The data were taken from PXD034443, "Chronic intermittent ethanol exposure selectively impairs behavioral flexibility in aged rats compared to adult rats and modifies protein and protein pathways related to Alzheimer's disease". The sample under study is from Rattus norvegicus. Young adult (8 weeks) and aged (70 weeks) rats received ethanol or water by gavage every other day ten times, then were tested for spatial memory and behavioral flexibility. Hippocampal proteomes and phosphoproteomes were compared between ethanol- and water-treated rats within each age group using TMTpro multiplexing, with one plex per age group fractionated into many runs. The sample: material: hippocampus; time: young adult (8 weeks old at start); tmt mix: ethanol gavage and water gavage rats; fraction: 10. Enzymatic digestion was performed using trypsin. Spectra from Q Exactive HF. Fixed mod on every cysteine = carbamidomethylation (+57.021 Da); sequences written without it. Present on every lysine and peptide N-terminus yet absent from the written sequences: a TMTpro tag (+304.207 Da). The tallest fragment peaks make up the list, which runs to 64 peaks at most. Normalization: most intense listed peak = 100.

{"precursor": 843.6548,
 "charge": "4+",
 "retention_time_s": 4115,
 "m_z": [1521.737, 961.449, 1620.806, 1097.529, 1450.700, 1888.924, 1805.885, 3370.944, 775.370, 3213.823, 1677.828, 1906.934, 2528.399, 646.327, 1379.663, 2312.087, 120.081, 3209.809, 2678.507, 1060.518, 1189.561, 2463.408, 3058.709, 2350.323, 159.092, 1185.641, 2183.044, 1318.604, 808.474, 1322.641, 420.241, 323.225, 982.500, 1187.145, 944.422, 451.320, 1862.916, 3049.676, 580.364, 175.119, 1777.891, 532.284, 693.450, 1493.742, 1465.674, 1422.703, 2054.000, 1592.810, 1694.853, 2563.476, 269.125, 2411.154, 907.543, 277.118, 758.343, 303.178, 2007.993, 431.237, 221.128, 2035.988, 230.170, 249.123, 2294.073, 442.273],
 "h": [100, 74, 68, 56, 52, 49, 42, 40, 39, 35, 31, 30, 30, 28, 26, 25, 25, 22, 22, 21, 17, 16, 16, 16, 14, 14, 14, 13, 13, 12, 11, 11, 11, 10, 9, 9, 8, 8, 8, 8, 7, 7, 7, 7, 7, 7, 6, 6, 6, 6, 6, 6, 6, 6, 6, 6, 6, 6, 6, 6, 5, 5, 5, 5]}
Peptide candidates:
  DHGRPDDPQGAAVGQTFEEVWENTQQR (confidence 99%)
Chemical formula: C137[13C]7H216N42[15N]2O50; Calculated mass: 3370.5887 Da; Precursor error: +0.4 ppm; Intensity explained: 73%; Cleavages seen: 21 of 26; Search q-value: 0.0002; Order not shown by the fragments: H2-D6, P8-Q9
Explained peaks: y1 = 175.12; y2 = 303.18; y3 = 431.24; y4 = 532.28; y5 = 646.33; y6 = 775.37; y7 = 961.45; y8 = 1060.52; y9 = 1189.56; y10 = 1318.60; y11 = 1465.67; b1 = 420.24; b6 = 982.50; b7 = 1097.53; b9 = 1322.64; b10 = 1379.66; b11 = 1450.70; b12 = 1521.74; b13 = 1620.81; b14 = 1677.83; b15 = 1805.89; b16 = 1906.93; b17 = 2054.00; b18 = 2183.04; b19 = 2312.09; b20 = 2411.15; y6-NH3 = 758.34; y7-NH3 = 944.42; b16-H2O = 1888.92; b17-H2O = 2035.99; b19-H2O = 2294.07; a11 = 1422.70; a12 = 1493.74; a13 = 1592.81; a15 = 1777.89; int(TF-CO) = 221.13; int(TF) = 249.12; int(FE) = 277.12; immonium F = 120.08; immonium W = 159.09